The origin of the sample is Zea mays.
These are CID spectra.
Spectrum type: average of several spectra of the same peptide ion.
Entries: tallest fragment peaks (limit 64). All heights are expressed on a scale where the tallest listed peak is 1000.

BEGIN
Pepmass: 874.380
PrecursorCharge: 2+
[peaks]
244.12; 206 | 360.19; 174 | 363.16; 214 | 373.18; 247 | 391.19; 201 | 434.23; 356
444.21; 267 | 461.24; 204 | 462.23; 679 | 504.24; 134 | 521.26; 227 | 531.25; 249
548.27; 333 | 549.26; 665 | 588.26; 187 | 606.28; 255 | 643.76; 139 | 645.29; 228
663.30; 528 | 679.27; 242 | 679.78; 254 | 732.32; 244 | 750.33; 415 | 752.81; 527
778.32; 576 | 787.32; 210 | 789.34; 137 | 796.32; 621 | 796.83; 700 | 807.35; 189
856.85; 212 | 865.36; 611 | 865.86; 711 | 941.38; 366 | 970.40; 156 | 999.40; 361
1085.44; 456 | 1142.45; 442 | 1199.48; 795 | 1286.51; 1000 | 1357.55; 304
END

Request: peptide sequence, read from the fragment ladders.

The precursor is at m/z 874.380, its charge is 2+, and its neutral mass is 1746.745 Da.

y series (read from the C-terminus; start 19.018, water plus a proton):
y ion 360.19: +341.17 = an unassigned stretch
y ion 461.24: +101.05 = T
y ion 548.27: +87.03 = S
y ion 778.32: +230.05 = possibly D + D
y ion 941.38: +163.06 = Y
y ion 1142.45: +201.07 = a mass that would fit N + S
y ion 1199.48: +57.03 = G
y ion 1286.51: +87.03 = S
y ion 1357.55: +71.04 = A
End of the y ladder to MH+: 390.20 = an unassigned stretch

From the N-terminus, the b series, with one proton (1.007) as its origin:
b ion 244.12: +243.11 = a mass that would fit D + K, or G + W
b ion 391.19: +147.07 = F
b ion 462.23: +71.04 = A
b ion 549.26: +87.03 = S
b ion 606.28: +57.02 = G
b ion 663.30: +57.02 = G
b ion 750.33: +87.03 = S
b ion 807.35: +57.02 = G
b ion 970.40: +163.05 = Y
b ion 1085.44: +115.04 = D

Joining the ladders at b 1085.44 and y 548.27: 115.05 = D

Partial sequence: [243.11]FASGGSGYDDST[341.17].

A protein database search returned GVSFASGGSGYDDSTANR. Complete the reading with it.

243.11 = GVS (calculated 243.122)
341.17 = ANR (calculated 341.181)
Peptide mass: 1746.745 Da (calculated).

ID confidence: 0.99
Peak assignments:
ion	m/z
b3	244.12
y3	360.19
internal FASG	363.16
b4-H2O	373.18
b4	391.19
a5	434.23
b5-H2O	444.21
y4	461.24
b5	462.23
a6	521.26
b6-H2O	531.25
y5	548.27
b6	549.26
b7-H2O	588.26
b7	606.28
y13++	643.76
b8-H2O	645.29
b8	663.30
y14++	679.27
y14++ isotope	679.78
b9-H2O	732.32
b9	750.33
y15++	752.81
y7	778.32
y16-H2O++	787.32
b10-H2O	789.34
y16++	796.32
y16++ isotope	796.83
b10	807.35
precursor-H2O++	865.36
precursor-H2O++ isotope	865.86
y8	941.38
b11	970.40
b12	1085.44
y11	1142.45
y12	1199.48
y13	1286.51
y14	1357.55